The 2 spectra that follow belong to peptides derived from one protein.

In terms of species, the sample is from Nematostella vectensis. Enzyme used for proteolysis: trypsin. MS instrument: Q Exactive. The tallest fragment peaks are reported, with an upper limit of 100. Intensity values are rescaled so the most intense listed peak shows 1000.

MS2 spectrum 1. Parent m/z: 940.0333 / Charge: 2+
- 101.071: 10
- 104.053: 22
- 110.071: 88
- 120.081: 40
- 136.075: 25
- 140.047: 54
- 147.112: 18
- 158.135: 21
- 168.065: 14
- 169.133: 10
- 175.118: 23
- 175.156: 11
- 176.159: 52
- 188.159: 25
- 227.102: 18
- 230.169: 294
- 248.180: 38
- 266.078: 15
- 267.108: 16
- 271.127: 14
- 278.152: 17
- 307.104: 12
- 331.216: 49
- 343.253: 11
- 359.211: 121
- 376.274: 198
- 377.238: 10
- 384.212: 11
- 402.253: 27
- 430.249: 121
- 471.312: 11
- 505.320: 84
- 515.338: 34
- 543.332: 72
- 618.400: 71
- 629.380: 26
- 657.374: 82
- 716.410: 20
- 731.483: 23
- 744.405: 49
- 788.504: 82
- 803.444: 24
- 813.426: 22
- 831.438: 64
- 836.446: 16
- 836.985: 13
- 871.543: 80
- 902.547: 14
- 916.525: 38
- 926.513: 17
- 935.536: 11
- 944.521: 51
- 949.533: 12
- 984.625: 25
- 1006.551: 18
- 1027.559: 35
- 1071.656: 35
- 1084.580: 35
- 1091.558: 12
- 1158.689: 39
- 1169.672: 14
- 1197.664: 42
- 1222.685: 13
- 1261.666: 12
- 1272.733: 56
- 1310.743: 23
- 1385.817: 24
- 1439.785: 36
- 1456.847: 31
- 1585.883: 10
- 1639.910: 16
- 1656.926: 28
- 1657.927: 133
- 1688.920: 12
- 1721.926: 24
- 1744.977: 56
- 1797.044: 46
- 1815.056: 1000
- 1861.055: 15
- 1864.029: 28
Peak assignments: 376.274 = y(1)+, 505.320 = y(2)+, 618.400 = y(3)+, 731.483 = y(4)+, 788.504 = y(5)+, 935.536 = y(6)+, 1222.685 = y(9)+, 359.211 = b(1)+, 430.249 = b(2)+, 543.332 = b(3)+, 657.374 = b(4)+, 744.405 = b(5)+, 831.438 = b(6)+, 944.521 = b(7)+, 1091.558 = b(8)+, 1261.666 = b(10)+, 871.543 = y(6)-CH4SO+, 984.625 = y(7)-CH4SO+, 1071.656 = y(8)-CH4SO+, 1158.689 = y(9)-CH4SO+, 1272.733 = y(10)-CH4SO+, 1385.817 = y(11)-CH4SO+, 716.410 = y(11)-H2O++, 1456.847 = y(12)-CH4SO+, 813.426 = b(6)-H2O+, 926.513 = b(7)-H2O+, 1027.559 = b(8)-CH4SO+, 1084.580 = b(9)-CH4SO+, 1197.664 = b(10)-CH4SO+, 1310.743 = b(11)-CH4SO+, 1439.785 = b(12)-CH4SO+, 331.216 = a(1)+, 402.253 = a(2)+, 515.338 = a(3)+, 629.380 = a(4)+, 803.444 = a(6)+, 916.525 = a(7)+, 104.053 = M immonium, 230.169 = tag ion
Best hit: [TMT6plex]-EALNSSLM[Oxidation]GLLEK[TMT6plex] [very strong]

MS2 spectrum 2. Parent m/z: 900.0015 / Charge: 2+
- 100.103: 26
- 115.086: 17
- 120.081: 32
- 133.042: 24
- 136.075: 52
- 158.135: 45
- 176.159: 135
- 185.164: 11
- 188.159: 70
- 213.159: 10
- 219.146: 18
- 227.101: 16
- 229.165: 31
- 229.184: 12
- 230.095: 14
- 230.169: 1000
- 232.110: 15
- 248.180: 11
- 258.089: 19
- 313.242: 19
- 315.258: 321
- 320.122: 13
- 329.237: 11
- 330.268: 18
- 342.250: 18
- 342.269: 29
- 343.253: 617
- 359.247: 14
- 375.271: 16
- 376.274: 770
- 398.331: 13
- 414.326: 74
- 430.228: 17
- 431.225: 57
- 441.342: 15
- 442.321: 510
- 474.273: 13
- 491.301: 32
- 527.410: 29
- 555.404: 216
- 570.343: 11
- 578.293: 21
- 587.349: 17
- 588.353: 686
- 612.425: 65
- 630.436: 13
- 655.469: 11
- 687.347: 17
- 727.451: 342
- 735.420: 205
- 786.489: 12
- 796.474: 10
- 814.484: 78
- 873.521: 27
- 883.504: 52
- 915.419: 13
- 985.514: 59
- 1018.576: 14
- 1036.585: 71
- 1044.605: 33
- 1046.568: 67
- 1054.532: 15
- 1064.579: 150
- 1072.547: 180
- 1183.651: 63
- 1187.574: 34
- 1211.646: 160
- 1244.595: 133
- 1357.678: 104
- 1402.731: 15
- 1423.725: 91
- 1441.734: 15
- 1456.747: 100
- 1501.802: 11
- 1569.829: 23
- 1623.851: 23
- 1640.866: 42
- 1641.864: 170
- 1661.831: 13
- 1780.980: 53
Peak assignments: 376.274 = y(1)+, 491.301 = y(2)+, 588.353 = y(3)+, 735.420 = y(4)+, 985.514 = y(6)+, 1072.547 = y(7)+, 1187.574 = y(8)+, 1244.595 = y(9)+, 1357.678 = y(10)+, 1456.747 = y(11)+, 343.253 = b(1)+, 442.321 = b(2)+, 555.404 = b(3)+, 612.425 = b(4)+, 727.451 = b(5)+, 814.484 = b(6)+, 1064.579 = b(8)+, 1211.646 = b(9)+, 1423.725 = b(11)+, 359.247 = y(1)-NH3+, 474.273 = y(2)-NH3+, 570.343 = y(3)-H2O+, 1054.532 = y(7)-H2O+, 796.474 = b(6)-H2O+, 883.504 = b(7)-H2O+, 1046.568 = b(8)-H2O+, 315.258 = a(1)+, 414.326 = a(2)+, 527.410 = a(3)+, 786.489 = a(6)+, 1036.585 = a(8)+, 1183.651 = a(9)+, 185.164 = int. VL-CO, 213.159 = int. VL, 120.081 = F immonium, 136.075 = Y immonium, 230.169 = tag ion
Best hit: [TMT6plex]-IVLGDSSYFPDK[TMT6plex] [very strong]

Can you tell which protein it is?
Rab GDP dissociation inhibitor (NEMVEDRAFT_v1g163393, A7RW44).

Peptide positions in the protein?
EALNSSLMGLLEK (128-140), IVLGDSSYFPDK (283-294).

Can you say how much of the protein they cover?
Coverage by residue: 25 of 446 (6%).